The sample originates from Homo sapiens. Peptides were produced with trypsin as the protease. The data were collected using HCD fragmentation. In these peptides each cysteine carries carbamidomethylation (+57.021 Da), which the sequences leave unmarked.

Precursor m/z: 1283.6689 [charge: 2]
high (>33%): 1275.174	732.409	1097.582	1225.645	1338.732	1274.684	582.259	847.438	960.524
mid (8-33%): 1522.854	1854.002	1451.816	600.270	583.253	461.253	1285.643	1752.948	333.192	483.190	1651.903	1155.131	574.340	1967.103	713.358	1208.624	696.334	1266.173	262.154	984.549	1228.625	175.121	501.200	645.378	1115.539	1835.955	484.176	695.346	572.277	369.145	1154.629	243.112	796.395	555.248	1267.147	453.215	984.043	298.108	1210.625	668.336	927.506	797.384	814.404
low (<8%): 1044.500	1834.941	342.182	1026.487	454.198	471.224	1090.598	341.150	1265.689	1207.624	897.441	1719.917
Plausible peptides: {"EEGANVLTTEALLQHLDSALQASR": "99%"}
Modified residues: none
Chemical formula: C108H180N32O40
Calculated monoisotopic mass: 2565.3035 Da
Precursor mass error: +7.7 ppm
Bond coverage: 21 of 23
Protein match: Protein patched homolog 1 (PTCH1, Q13635)
Marked peaks:
ion	m/z
p-NH3++	1275.17
y7	732.41
y10	1097.58
y11	1225.65
y12	1338.73
b6-H2O	582.26
y8	847.44
y9	960.52
y14	1522.85
y17	1854.00
y13	1451.82
b6	600.27
y4	461.25
y16	1752.95
y3	333.19
b5-H2O	483.19
y15	1651.90
y22++ M+1	1155.13
y5	574.34
b7	713.36
y11-NH3	1208.62
b7-NH3	696.33
y2	262.15
y18++ M+1	984.55
b12	1228.63
y1	175.12
b5	501.20
y6	645.38
b11	1115.54
b17 M+1	1835.96
b5-NH3	484.18
b7-H2O	695.35
a6	572.28
b4-H2O	369.15
y22++	1154.63
internal GAN	243.11
b8-H2O	796.40
internal HLDS	453.22
y18++	984.04
b3-H2O	298.11
y17++	927.51
b8-NH3	797.38
b8	814.40
b10	1044.50
b17	1834.94
internal GANV	342.18
b10-H2O	1026.49
y20++	1090.60
y11-H2O	1207.62
b9-H2O	897.44
b16	1719.92